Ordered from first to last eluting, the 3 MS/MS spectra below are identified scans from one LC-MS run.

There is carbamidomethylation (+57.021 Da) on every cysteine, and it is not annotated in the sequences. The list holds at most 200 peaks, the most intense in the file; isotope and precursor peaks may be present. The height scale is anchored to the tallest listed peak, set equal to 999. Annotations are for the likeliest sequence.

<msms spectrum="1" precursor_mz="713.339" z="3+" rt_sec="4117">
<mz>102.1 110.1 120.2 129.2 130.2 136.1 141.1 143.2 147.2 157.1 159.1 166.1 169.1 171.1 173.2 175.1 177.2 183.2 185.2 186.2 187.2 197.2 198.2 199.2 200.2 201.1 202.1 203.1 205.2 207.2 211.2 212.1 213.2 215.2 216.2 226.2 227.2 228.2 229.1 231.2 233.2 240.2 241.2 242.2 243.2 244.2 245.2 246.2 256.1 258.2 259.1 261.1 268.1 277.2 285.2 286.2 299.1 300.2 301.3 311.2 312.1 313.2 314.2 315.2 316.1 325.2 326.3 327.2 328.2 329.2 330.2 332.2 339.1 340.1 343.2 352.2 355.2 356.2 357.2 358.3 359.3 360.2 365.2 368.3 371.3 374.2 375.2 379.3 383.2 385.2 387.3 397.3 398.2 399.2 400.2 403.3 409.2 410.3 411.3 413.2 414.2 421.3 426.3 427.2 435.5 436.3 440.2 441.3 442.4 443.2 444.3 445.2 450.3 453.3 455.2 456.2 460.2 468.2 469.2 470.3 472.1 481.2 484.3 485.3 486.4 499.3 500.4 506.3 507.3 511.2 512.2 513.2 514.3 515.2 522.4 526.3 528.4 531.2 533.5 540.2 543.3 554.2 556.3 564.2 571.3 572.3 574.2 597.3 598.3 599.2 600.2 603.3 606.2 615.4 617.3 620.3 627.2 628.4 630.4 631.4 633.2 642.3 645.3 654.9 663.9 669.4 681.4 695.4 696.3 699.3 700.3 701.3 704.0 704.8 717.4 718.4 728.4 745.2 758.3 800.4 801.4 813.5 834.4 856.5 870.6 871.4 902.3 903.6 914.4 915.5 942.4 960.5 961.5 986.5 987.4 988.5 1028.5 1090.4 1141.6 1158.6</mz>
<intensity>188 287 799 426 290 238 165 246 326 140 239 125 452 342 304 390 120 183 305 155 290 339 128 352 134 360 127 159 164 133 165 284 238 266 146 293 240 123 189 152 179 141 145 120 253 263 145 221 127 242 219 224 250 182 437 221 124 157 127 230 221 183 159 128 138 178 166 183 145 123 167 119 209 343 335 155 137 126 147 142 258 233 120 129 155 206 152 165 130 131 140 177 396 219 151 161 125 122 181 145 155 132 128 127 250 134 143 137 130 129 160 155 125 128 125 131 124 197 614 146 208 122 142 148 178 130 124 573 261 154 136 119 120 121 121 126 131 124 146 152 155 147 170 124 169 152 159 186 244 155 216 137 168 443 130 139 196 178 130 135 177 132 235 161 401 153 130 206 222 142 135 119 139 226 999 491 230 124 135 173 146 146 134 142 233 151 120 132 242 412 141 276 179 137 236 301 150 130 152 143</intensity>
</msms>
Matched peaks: 147.2 y1, 246.2 y2, 409.2 y3, 506.3 y4, 620.3 y5, 717.4 y6, 903.6 y8, 960.5 y9, 201.1 b2, 258.2 b3, 574.2 b7, 645.3 b8, 758.3 b9, 902.3 b11, 129.2 y1-H2O, 173.2 a2, 120.2 immonium F, 136.1 immonium Y, 507.3 y4 M+1, 718.4 y6 M+1, 961.5 y9 M+1
Suggested sequence: AEGGSGDAISGFEGSVPNPYVK [90%]
Backbone bonds with an ion: 14 of 21; Observed mass: 2136.995 Da

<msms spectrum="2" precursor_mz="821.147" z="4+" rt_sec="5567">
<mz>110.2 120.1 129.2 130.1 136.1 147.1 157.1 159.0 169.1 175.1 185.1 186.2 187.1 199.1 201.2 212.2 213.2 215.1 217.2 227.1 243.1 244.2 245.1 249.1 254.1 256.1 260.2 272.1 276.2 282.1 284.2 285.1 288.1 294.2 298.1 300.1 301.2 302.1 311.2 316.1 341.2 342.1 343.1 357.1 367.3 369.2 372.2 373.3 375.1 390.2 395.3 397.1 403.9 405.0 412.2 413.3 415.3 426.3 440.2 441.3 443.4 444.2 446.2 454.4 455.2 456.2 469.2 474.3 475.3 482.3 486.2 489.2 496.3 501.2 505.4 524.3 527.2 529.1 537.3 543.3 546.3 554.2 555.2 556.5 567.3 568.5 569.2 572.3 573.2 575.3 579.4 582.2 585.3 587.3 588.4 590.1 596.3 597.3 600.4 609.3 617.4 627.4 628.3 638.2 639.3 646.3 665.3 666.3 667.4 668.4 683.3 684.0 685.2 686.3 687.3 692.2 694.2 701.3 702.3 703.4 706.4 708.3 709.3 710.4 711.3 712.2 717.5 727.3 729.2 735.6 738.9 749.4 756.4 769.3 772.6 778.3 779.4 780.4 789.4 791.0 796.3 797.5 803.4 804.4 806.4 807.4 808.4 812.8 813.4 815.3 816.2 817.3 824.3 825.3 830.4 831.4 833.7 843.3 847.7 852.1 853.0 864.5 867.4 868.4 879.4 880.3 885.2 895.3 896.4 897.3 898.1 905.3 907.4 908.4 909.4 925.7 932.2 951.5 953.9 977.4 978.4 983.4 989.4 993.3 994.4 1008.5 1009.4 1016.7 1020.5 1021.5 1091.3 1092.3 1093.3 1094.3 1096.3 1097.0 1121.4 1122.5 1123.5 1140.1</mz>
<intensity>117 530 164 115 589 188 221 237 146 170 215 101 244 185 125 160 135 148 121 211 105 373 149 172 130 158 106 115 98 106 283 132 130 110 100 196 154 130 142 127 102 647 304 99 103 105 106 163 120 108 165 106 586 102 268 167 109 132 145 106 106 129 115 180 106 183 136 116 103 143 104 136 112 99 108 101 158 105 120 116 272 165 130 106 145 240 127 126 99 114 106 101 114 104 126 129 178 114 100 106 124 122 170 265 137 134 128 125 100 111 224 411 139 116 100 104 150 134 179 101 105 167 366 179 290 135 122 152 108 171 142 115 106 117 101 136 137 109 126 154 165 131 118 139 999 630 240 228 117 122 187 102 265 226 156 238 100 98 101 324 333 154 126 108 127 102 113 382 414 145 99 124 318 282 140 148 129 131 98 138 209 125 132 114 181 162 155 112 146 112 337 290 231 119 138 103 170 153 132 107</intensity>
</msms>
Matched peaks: 288.1 y2, 496.3 y4, 567.3 y5, 638.2 y6, 709.3 y7, 806.4 y8, 403.9 y8++, 907.4 y9, 1020.5 y10, 803.4 y15++, 852.1 y16++, 390.2 b3, 527.2 b4, 729.2 b6, 977.4 b8, 1091.3 b9, 120.1 immonium F, 159.0 immonium W, 639.3 y6 M+1, 807.4 y8 M+1, 1021.5 y10 M+1, 1092.3 b9 M+1
Suggested sequence: M(+15.99)ELHSDTFNPEDFPWQGLTLTPAAAAHIR [99%]
Backbone bonds with an ion: 15 of 28; Observed mass: 3280.559 Da

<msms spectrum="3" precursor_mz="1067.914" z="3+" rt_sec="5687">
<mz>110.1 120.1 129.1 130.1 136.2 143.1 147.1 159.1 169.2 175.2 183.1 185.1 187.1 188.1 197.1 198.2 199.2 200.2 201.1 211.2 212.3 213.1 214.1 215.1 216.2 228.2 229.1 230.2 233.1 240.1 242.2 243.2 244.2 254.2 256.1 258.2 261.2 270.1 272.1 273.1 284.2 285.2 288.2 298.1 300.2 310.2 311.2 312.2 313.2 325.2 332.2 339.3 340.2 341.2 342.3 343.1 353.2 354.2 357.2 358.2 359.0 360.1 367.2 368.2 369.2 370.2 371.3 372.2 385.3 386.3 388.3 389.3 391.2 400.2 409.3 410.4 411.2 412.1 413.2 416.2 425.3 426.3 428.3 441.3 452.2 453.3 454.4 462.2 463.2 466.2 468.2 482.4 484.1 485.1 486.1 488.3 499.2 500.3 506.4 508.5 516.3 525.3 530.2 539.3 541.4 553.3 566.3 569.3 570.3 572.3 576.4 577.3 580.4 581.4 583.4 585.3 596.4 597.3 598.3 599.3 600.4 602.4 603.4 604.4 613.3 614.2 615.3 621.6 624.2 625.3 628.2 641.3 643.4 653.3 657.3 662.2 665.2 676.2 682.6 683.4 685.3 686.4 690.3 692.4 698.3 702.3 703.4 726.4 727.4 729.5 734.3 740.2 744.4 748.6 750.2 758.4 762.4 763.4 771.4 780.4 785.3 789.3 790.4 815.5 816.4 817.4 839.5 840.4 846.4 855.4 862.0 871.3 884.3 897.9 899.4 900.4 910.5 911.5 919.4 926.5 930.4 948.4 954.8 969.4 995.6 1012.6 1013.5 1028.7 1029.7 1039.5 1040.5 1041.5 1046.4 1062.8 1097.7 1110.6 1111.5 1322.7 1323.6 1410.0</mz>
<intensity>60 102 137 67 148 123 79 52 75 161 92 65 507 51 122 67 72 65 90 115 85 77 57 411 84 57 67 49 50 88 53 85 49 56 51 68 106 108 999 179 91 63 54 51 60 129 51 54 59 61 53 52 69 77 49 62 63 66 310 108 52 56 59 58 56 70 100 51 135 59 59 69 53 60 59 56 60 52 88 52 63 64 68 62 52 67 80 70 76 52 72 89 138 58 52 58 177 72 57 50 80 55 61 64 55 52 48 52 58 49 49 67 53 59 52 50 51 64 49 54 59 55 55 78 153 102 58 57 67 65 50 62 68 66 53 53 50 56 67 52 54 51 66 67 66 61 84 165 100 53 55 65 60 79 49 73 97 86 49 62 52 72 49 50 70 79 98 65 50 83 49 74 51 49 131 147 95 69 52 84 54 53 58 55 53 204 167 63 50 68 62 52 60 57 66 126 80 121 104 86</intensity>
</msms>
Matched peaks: 175.2 y1, 288.2 y2, 499.2 y4, 613.3 y5, 726.4 y6, 839.5 y7, 910.5 y8, 1039.5 y9, 1110.6 y10, 1322.7 y12, 855.4 y16++, 215.1 b2, 272.1 b3, 385.3 b4, 482.4 b5, 581.4 b6, 270.1 y2-H2O, 197.1 b2-H2O, 187.1 a2, 357.2 a4, 110.1 immonium H, 500.3 y4 M+1, 727.4 y6 M+1, 840.4 y7 M+1, 911.5 y8 M+1, 1111.5 y10 M+1, 1323.6 y12 M+1
Suggested sequence: TLGIPVIVTDHHLPGDTLPDAEAIINPNLR [98%]
Backbone bonds with an ion: 16 of 29; Observed mass: 3200.720 Da

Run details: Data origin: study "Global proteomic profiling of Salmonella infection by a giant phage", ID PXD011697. The analysed material came from Salmonella phage SPN3US. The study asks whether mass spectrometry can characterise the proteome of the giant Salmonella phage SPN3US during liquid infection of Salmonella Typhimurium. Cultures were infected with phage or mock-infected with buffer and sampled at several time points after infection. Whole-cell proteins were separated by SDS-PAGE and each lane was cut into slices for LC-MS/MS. Cells pelleted, boiled in SDS buffer, separated on 12% SDS-PAGE, each lane cut into six slices, reduced (TCEP), alkylated (iodoacetamide), trypsin digested in gel; HPLC-ESI-MS/MS on Orbitrap Fusion Lumos. Experimental condition: material: cells; medium: M9CA medium with glucose. Enzyme used for proteolysis: trypsin. The data come from Orbitrap Fusion Lumos. Fragment masses are of low resolution, good to about 0.5 m/z.